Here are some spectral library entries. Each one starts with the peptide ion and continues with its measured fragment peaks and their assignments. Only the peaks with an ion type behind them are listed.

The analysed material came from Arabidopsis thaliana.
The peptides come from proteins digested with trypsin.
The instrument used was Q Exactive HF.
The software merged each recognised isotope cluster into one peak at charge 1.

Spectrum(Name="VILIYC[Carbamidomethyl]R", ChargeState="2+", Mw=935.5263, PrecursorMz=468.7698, ions=[(72.081,34,"V immonium"),(86.097,100,"L/I immonium"),(136.076,26,"Y immonium"),(175.119,15,"y1"),(185.165,94,"a2"),(199.180,19,"internal IL-28"),(213.160,46,"b2"),(227.175,8,"internal IL"),(318.123,5,"y2-17"),(326.244,7,"b3"),(335.148,3,"y2"),(459.762,6,"p-18(2+)"),(481.185,4,"y3-17"),(498.211,29,"y3"),(611.296,35,"y4"),(724.381,87,"y5"),(837.459,5,"y6")])
Reliability: 99%